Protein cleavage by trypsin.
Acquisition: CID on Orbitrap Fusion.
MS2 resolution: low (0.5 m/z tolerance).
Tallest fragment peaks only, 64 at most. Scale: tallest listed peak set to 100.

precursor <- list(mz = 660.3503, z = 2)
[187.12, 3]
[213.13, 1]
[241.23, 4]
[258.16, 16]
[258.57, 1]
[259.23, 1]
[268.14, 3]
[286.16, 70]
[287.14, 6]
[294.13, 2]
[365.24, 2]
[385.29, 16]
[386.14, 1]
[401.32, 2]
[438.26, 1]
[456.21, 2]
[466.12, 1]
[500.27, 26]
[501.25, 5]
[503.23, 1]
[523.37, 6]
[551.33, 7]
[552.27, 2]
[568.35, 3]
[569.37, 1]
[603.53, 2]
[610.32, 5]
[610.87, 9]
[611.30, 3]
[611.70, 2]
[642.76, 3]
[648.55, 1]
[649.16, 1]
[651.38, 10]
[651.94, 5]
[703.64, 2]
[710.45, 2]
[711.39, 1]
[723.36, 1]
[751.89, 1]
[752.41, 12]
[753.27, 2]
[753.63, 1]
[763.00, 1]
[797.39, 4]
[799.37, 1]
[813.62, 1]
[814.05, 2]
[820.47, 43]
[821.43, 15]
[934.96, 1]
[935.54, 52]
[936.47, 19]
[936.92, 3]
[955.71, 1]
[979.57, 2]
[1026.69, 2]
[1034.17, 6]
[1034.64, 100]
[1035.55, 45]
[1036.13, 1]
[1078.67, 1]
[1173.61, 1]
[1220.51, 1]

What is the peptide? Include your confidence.
VWVDPLSGTAFK (almost certain)

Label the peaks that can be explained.
a2: 258.16
b2-H2O: 268.14
b2: 286.16
y2: 294.13
y3: 365.24
b3: 385.29
b3 isotope: 386.14
b4: 500.27
b4 isotope: 501.25
y5: 523.37
y6: 610.32
y11++: 610.87
precursor-H2O++: 651.38
b6: 710.45
b6 isotope: 711.39
b7: 797.39
y8: 820.47
y8 isotope: 821.43
y9: 935.54
y9 isotope: 936.47
y10: 1034.64
y10 isotope: 1035.55

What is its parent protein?
Uncharacterized protein (AB1Y20_011128, A0AB34IKY5), residues 451 to 462.

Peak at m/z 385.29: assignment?
m/z 385.29 is b3: the first 3 residues (VWV), charge 1+.